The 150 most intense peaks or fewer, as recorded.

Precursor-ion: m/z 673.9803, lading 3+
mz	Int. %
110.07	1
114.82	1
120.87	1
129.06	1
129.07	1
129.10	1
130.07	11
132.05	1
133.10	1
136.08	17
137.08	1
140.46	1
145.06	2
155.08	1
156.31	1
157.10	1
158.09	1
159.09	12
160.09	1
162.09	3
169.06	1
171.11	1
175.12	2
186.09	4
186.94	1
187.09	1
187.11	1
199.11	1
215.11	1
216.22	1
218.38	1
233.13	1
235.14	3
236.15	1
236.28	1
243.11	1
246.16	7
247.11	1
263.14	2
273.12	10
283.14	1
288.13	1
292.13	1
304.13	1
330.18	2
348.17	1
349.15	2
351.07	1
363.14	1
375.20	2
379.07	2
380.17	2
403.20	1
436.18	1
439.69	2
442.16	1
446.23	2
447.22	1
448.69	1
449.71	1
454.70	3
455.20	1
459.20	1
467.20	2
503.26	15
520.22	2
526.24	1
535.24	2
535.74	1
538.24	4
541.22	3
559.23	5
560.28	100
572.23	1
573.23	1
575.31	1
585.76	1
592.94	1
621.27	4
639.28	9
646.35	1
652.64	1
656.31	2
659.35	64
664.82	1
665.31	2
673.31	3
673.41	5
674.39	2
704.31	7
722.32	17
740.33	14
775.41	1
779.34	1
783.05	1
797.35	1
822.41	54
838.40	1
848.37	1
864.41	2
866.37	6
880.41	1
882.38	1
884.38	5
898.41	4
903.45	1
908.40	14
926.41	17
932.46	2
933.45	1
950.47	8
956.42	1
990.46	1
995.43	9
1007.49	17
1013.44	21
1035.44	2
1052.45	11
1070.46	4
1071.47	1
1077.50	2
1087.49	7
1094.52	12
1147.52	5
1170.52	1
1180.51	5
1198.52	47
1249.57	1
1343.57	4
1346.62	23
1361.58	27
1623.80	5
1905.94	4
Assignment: NAH(cam)SATTWSGQYVGGAEAR, probability 65%; alternatively (cam)-NAHSATTWSGQYVGGAEAR, probability 10%
Precursor neutral mass: 2018.919 Da
Fragment matches for the first candidate: 560.28 y6 | 659.35 y7 | 822.41 y8 | 1198.52 b11 | 1361.58 b12 | 1013.44 b9 | 136.08 immonium Y | 926.41 b8 | 1007.49 y10 | 722.32 b7-H2O | 503.26 y5 | 740.33 b7 | 908.40 b8-H2O | 159.09 immonium W | 1094.52 y11 | 1052.45 b10-H2O | 273.12 SGQ internal | 639.28 b6 | 995.43 b9-H2O | 950.47 y9 | 246.16 y2 | 1180.51 b11-H2O | 538.24 b5 | 186.09 b2 | 898.41 a8 | 1070.46 b10 | 1343.57 b12-H2O | 621.27 b6-H2O | 454.70 b8-H2O++ | 235.14 YV-CO internal | 446.23 y4 | 932.46 y9-H2O | 467.20 b4 | 520.22 b5-H2O | 375.20 y3 | 175.12 y1 | 380.17 b3 | 145.06 SG internal | 330.18 y7++ | 263.14 YV internal | 349.15 GQY internal | 1077.50 y11-NH3 | 990.46 y10-NH3 | 1170.52 a11 | 459.20 WSGQ internal | 288.13 TW internal | 436.18 SGQY internal | 403.20 y8-NH3++ | 455.20 b8-NH3++ | 363.14 b3-NH3 | 160.09 immonium W 13C | 129.10 VG-CO internal | 292.13 QY internal | 137.08 immonium Y 13C | 779.34 b15-NH3++ | 129.07 GA internal | 158.09 a2 | 169.06 b2-NH3 | 236.15 YV-CO internal 13C | 157.10 VG internal | 110.07 immonium H

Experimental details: Sample organism: Mus musculus. Short-term expanded CD4+ T cells were lysed in n-dodecyl-β-maltoside buffer. Affinity purification was on Strep-Tactin beads with D-biotin elution, then tryptic digestion. Analysis was on an Orbitrap Fusion Lumos using DDA HCD for the spectral library and SWATH-MS for quantification. The sample: material: CD4+ effector T cells; extract: Strep-Tactin affinity purification of PD-1 complexes. Digestion of the proteins employed trypsin. The instrument was Orbitrap Fusion Lumos. The peak lists were processed by MaxQuant, which moves fragments of known charge to their 1+ m/z.